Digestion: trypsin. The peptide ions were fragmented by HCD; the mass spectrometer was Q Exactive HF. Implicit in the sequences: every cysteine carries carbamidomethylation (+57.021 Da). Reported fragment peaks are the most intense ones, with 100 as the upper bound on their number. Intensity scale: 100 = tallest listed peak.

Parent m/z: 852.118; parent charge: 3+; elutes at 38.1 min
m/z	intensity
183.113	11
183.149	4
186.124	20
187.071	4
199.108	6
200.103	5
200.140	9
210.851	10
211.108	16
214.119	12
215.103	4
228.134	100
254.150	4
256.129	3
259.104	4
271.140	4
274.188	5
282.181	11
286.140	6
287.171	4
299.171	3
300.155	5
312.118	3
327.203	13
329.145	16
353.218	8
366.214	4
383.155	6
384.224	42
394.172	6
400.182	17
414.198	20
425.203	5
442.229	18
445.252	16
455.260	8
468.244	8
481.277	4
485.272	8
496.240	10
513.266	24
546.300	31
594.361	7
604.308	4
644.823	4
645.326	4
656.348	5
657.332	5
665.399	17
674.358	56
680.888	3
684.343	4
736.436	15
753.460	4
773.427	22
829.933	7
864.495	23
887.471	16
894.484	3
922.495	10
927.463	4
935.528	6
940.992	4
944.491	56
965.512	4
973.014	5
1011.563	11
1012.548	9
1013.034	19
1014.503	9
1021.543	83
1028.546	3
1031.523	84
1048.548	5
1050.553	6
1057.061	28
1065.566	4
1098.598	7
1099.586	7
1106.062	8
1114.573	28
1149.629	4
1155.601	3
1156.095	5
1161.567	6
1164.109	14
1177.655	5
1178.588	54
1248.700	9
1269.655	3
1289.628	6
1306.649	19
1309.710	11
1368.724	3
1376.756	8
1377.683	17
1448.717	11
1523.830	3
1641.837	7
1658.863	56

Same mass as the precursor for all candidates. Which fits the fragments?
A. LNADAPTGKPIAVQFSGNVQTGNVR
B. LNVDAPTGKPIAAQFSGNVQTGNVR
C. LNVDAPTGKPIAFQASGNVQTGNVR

B

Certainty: 99%
Labelled peaks:
186.124  internal-GK
187.071  internal-DA
199.108  internal-PT
200.103  internal-AQ
200.140  a2
211.108  b2-NH3
214.119  internal-NV
215.103  internal-VD
228.134  b2
256.129  internal-PTG
259.104  internal-SGN
271.140  internal-AAQ
274.188  y2
282.181  internal-PIA
286.140  internal-VDA
287.171  internal-TGK
327.203  b3
329.145  internal-NVD
353.218  internal-PIAA
384.224  internal-PTGK
400.182  internal-NVDA
425.203  b4-NH3
442.229  b4
445.252  y4
481.277  internal-PTGKP
485.272  a5
496.240  b5-NH3
513.266  b5
546.300  y5
594.361  internal-PTGKPI
644.823  y12-H2O^2
645.326  y12-H2O^2 isotope
656.348  y6-H2O
657.332  y6-NH3
674.358  y6
773.427  y7
829.933  y16^2
887.471  y8
922.495  y18^2
927.463  y9-NH3
940.992  b19^2
944.491  y9
973.014  y19^2
1013.034  y20-NH3^2
1014.503  y10-NH3
1021.543  y20^2
1031.523  y10
1048.548  y21-NH3^2
1057.061  y21^2
1106.062  y22-NH3^2
1114.573  y22^2
1155.601  y23-NH3^2
1156.095  y23-NH3^2 isotope
1161.567  y11-NH3
1164.109  y23^2
1177.655  b12
1178.588  y11
1248.700  b13
1289.628  y12-NH3
1306.649  y12
1376.756  b14
1377.683  y13
1448.717  y14
1523.830  b15
1641.837  y16-NH3
1658.863  y16